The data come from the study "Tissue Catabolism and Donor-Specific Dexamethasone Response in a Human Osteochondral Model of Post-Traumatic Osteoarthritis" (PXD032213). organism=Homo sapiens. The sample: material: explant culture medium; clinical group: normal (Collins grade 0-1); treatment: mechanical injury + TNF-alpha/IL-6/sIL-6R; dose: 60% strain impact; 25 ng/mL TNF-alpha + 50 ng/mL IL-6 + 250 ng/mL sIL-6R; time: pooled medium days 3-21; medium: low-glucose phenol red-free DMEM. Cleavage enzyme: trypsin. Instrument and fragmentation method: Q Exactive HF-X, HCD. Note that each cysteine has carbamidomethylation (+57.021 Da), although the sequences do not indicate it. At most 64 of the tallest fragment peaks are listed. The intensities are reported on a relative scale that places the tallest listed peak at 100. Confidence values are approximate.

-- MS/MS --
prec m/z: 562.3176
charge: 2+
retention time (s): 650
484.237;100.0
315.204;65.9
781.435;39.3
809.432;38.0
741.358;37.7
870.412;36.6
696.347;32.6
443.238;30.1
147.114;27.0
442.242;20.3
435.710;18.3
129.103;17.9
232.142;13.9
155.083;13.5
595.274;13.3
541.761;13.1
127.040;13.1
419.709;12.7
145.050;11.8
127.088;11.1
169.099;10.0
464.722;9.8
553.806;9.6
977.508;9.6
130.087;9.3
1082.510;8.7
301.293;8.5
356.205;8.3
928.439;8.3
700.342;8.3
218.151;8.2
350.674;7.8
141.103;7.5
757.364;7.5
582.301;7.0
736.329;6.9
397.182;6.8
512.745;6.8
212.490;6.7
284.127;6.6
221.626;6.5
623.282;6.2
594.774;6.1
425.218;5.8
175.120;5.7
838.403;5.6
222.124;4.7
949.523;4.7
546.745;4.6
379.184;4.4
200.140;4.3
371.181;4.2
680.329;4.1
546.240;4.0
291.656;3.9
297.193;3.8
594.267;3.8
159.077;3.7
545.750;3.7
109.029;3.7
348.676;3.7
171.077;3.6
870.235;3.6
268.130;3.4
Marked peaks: 129.10 (y1-H2O), 130.09 (y1-NH3), 147.11 (y1), 200.14 (y2-H2O), 218.15 (y2), 291.66 (b5^2), 297.19 (y3-H2O), 315.20 (y3), 348.68 (b6^2), 356.21 (b3), 553.81 (precursor-NH3^2), 582.30 (b5), 696.35 (b6), 781.44 (a7), 809.43 (b7), 949.52 (y9-H2O)
Top hit: RAQPENIPAK [99%]
Mass error: +5.4 ppm | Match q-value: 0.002 | Protein match: Collagen alpha-2(I) chain (COL1A2, P08123) | Residues the ladder does not order: R1-Q3, P4-E5